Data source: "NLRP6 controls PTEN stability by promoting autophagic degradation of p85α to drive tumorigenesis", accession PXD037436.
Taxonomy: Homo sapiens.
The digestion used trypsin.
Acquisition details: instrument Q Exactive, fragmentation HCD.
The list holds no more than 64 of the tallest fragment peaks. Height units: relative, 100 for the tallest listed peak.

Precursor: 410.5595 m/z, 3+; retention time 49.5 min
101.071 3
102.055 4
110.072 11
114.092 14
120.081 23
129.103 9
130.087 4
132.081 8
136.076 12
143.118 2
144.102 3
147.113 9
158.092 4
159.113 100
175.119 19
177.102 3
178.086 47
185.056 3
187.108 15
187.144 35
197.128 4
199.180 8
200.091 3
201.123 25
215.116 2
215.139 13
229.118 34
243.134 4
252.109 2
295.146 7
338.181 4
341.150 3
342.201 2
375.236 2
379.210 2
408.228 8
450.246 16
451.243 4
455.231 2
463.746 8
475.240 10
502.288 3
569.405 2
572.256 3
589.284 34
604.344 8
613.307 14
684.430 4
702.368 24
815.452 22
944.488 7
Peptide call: SVVELINHYR, very high
PTMs: none
Formula: C55H88N16O16
Monoisotopic mass: 1228.6564 Da
Backbone bonds with an ion: 8 of 9
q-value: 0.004
From protein: Phosphatidylinositol 3-kinase regulatory subunit alpha (PIK3R1, P27986)
Location: 400-409
Neutral mass: 1228.657 Da
Order taken from the database: S1-V2
Matched peaks: {"102.055": "immonium E", "110.072": "immonium H", "136.076": "immonium Y", "158.092": "y1-NH3", "159.113": "a2", "175.119": "y1", "187.108": "b2", "201.123": "internal VE-CO", "215.139": "internal EL-CO", "229.118": "internal VE", "243.134": "internal EL", "252.109": "internal NH", "295.146": "y4++", "338.181": "y2", "342.201": "internal VEL", "408.228": "y6++", "463.746": "y7-H2O++", "475.240": "y3", "572.256": "y4-NH3", "589.284": "y4", "702.368": "y5", "815.452": "y6", "944.488": "y7"}